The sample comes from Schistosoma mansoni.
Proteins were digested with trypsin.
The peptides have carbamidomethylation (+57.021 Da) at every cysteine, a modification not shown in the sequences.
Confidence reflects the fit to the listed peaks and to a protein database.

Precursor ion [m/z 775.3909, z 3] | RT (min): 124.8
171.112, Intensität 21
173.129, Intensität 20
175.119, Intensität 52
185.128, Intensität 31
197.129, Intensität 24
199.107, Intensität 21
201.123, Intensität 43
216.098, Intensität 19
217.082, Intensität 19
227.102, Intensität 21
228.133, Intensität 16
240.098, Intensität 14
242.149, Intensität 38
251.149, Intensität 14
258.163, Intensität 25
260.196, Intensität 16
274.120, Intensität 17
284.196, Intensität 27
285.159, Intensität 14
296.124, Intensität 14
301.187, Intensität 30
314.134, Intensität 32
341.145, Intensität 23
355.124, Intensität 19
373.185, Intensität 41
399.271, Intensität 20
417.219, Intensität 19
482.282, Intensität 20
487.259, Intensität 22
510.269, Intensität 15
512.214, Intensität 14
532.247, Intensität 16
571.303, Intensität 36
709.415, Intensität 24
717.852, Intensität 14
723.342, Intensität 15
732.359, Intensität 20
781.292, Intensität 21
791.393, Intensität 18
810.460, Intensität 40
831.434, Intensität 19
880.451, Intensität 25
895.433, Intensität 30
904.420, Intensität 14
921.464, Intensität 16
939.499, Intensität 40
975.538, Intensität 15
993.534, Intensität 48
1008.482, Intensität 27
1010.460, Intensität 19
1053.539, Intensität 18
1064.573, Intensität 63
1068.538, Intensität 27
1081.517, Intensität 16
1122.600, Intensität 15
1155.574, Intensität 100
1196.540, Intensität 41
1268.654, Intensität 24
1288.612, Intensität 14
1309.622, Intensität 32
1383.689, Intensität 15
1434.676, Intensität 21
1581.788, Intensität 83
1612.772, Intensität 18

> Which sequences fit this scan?
VWSAGIEPTDLSEETGGIAHVR - secure

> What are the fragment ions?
{"175.119": "y1", "216.098": "internal SAG", "228.133": "internal GGI", "242.149": "internal AGI", "258.163": "a2", "296.124": "internal PTD-H2O", "314.134": "internal PTD", "373.185": "b3", "482.282": "y4", "709.415": "y7", "791.393": "y15²⁺", "810.460": "y8", "939.499": "y9", "1068.538": "y10", "1155.574": "y11", "1268.654": "y12", "1383.689": "y13", "1581.788": "y15"}

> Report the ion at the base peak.
m/z 1155.574, ion y11, the last 11 residues (SEETGGIAHVR), charge 1+.